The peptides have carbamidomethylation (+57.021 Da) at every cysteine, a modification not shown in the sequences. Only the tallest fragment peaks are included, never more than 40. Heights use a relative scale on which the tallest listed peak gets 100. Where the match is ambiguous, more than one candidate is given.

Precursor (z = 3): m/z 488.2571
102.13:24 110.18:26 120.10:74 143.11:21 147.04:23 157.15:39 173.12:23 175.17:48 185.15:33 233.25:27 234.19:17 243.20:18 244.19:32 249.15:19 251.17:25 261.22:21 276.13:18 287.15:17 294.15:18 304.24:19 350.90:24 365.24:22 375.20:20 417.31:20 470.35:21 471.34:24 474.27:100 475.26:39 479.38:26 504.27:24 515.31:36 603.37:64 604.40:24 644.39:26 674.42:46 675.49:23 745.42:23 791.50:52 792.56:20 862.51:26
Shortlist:
1. FLNELTAAEGLER - high
Modifications: none | Molecular formula: C64H103N17O22 | Intensity explained: 58% | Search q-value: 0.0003 | Stretches of unproven order: F1-L2, L5-T6
Assignments:
Imm-F 120.10
y1-18 157.15
y1 175.17
a2 233.25
b2-18 243.20
b2 261.22
y2-17 287.15
y2 304.24
b6-18^2 350.90
b3 375.20
y3 417.31
y9-18^2 471.34
y4 474.27
y4+i 475.26
b4 504.27
y5 603.37
y5+i 604.40
y6 674.42
y6+i 675.49
y7 745.42

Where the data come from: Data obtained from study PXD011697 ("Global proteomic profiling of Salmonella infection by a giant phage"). organism=Salmonella phage SPN3US. Sample conditions: material: cells; medium: M9CA medium with glucose. Protease used: trypsin. Which instrument? Orbitrap Fusion Lumos. Fragments were measured at unit resolution, so match them within 0.5 m/z.